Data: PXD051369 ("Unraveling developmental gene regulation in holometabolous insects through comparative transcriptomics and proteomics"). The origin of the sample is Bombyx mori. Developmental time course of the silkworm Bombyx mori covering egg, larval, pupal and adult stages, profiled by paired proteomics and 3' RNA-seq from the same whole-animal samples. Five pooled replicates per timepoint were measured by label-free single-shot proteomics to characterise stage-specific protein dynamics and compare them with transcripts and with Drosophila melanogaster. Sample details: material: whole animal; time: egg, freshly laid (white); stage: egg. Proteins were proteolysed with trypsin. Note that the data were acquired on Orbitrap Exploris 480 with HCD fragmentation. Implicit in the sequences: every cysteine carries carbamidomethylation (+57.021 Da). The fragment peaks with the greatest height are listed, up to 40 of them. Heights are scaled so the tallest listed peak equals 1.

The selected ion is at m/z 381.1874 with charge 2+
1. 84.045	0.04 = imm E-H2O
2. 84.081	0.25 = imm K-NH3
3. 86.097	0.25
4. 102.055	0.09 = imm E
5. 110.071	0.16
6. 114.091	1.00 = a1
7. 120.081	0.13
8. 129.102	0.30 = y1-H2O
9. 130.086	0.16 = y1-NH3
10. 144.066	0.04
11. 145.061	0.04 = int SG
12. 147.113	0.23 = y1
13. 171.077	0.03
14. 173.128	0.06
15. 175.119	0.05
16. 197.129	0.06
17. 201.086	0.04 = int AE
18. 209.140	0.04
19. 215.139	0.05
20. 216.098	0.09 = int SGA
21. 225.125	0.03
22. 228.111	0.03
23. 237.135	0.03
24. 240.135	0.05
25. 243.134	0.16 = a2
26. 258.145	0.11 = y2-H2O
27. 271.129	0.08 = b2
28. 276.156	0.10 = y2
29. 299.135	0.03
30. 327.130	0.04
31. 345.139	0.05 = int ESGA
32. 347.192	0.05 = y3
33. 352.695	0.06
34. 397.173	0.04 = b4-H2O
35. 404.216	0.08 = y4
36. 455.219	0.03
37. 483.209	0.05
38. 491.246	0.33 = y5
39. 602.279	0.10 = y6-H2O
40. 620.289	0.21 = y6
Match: [+42.0106]-VESGAEK
Conf.: highly likely
Mods: acetylation on the N-terminus | Calculated mass: 760.3603 Da | Mass error: -0.1 ppm | Matched intensity: 75% | Cleavages seen: 6 of 6 | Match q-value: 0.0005